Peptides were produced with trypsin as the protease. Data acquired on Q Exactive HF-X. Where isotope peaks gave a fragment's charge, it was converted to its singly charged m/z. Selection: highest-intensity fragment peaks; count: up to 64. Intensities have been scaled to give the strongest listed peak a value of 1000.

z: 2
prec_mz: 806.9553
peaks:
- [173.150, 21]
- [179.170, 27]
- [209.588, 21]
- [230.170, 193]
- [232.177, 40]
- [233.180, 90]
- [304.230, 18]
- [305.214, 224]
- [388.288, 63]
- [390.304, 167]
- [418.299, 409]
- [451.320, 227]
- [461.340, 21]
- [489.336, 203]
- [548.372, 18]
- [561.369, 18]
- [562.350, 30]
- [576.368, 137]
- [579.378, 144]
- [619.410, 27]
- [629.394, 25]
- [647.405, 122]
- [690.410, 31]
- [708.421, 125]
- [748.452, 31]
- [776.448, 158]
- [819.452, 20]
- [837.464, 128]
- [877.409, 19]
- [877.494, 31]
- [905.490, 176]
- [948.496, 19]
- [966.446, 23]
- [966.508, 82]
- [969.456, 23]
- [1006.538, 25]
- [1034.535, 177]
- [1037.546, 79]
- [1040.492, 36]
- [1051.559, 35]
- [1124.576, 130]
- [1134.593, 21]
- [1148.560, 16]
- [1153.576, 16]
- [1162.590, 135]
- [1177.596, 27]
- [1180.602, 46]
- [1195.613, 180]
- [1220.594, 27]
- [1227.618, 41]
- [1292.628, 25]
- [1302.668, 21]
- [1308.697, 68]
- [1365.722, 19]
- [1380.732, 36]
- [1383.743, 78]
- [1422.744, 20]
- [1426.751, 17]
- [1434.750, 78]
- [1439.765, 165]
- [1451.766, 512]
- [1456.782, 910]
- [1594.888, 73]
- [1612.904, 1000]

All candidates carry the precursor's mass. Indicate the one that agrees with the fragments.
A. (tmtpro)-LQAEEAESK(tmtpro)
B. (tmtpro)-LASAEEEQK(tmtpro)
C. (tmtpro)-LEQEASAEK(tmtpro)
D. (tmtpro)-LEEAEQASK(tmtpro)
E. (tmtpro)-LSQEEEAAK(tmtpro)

B = (tmtpro)-LASAEEEQK(tmtpro).

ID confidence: high, 99%
Marked peaks:
* 1612.90 = parent
* 418.30 = b1
* 451.32 = y1
* 305.21 = intact tag
* 489.34 = b2
* 1195.61 = y8
* 1034.54 = b7
* 905.49 = b6
* 390.30 = a1
* 776.45 = b5
* 579.38 = y2
* 576.37 = b3
* 1162.59 = b8
* 1124.58 = y7
* 837.46 = y4
* 708.42 = y3
* 647.41 = b4
* 966.51 = y5
* 1037.55 = y6
* 690.41 = y3-H2O
* 748.45 = a5
* 877.49 = a6
* 562.35 = y2-NH3
* 619.41 = a4
* 1177.60 = y8-H2O
* 1006.54 = a7
* 629.39 = b4-H2O
* 1134.59 = a8
* 461.34 = a2
* 819.45 = y4-H2O
* 948.50 = y5-H2O
* 561.37 = y2-H2O
* 548.37 = a3